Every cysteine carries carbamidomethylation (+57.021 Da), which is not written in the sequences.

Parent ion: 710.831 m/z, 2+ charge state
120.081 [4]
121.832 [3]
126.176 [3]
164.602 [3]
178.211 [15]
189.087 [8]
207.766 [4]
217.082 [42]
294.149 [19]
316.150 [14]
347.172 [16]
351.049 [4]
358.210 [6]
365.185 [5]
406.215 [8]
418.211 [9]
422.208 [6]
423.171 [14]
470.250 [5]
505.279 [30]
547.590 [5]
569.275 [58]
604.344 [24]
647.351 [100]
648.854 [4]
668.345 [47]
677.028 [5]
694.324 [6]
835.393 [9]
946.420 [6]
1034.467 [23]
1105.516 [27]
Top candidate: SEVAAQNEWMQK
Posterior probability: 0.90
Modified residues: none
Bonds covered: 5 of 11
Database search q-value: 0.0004
Stretches of unproven order: S1-E2, A5-Q6, N7-W9, M10-K12
What each peak is:
y3	406.215
y6	835.393
y8	1034.467
y9	1105.516
b2	217.082
b3	316.150
y7-NH3	946.420
a2	189.087

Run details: The study's record names Spodoptera frugiperda and Trichoplusia ni. Sample details: strain: High Five; material: cells; extract: tryptic peptides, high pH reversed-phase prefractionated; method: MaxQuant Andromeda peak list, HCD FTMS. The digesting enzyme was trypsin. Fragment m/z values are singly charged equivalents where a charge could be assigned, and as recorded otherwise.